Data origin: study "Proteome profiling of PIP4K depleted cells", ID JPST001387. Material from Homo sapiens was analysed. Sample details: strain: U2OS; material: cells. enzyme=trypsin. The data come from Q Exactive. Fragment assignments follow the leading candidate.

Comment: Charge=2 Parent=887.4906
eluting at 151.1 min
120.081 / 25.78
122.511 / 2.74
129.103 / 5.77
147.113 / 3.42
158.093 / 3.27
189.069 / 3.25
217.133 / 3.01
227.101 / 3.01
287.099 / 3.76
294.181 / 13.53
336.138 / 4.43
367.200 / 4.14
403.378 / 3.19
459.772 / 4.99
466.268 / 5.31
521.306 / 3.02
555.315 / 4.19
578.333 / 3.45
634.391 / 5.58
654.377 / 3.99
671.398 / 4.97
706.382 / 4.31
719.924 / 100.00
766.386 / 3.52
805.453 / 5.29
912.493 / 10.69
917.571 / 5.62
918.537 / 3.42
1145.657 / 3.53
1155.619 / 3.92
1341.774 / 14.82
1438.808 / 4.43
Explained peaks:
y1+: 147.11
y2+: 294.18
y4+: 521.31
y5+: 634.39
y8+: 917.57
y13+: 1341.77
y13++: 671.40
y14++: 719.92
b2+: 189.07
b3+: 336.14
y1-H2O+: 129.10
imm(F): 120.08
Best hit: MGFPPGAAQALVLQVFK (secure)
Chemical formula: C84H132N20O20S | Share of listed intensity explained: 69% | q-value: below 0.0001 | Source protein: NudC domain-containing protein 3 (NUDCD3, Q8IVD9) | Organism: Homo sapiens | Stretches of unproven order: M1-G2, P5-Q9, A10-V12, Q14-V15